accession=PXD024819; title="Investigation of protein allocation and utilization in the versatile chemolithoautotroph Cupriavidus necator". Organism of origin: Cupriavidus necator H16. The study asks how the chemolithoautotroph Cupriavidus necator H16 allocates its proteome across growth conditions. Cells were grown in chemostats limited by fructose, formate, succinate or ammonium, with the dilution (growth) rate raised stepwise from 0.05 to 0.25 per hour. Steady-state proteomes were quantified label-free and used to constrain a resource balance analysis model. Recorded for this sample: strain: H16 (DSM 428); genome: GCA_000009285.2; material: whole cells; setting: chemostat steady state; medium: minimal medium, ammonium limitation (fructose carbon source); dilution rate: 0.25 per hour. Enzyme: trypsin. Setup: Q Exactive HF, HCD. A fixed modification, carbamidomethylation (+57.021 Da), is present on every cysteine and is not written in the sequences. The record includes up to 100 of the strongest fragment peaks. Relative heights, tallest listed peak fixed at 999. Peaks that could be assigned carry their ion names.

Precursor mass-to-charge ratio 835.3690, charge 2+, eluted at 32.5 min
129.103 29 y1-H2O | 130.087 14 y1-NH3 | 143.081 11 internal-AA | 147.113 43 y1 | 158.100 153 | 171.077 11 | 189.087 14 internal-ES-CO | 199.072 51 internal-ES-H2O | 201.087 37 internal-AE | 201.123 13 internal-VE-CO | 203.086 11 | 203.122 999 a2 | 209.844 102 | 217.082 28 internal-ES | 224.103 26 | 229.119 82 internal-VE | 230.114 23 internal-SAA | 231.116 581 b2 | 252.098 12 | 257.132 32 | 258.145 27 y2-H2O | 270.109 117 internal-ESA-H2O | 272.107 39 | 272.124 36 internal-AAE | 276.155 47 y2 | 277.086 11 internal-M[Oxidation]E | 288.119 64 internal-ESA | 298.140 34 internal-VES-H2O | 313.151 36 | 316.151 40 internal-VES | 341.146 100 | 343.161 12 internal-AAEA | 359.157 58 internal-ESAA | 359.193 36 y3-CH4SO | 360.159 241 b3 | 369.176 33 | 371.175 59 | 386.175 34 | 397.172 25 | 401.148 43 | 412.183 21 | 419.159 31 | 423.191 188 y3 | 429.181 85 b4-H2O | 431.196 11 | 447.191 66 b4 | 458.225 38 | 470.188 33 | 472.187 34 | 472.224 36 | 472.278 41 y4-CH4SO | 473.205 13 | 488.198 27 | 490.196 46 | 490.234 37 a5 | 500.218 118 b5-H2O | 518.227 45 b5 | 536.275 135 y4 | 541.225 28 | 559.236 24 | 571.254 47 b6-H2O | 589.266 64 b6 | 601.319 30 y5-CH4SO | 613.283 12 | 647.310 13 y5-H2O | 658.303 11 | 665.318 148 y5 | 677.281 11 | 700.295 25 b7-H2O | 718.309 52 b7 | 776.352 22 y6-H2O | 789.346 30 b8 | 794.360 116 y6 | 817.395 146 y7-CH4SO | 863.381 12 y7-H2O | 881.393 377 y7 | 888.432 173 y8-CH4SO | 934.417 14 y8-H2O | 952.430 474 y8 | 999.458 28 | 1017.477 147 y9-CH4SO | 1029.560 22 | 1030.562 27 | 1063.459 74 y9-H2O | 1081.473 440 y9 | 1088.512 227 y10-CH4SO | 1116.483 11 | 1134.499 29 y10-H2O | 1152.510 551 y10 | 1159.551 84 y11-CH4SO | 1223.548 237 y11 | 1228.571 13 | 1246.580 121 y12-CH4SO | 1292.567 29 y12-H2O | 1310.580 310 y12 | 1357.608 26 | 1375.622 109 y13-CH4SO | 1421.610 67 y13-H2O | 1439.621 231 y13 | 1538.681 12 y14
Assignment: MVESAAEASEELM[Oxidation]EK, 99%
Monoisotopic mass: 1668.7223 Da; Precursor mass error: +0.7 ppm; Organism: Cupriavidus necator; Observed mass: 1668.723 Da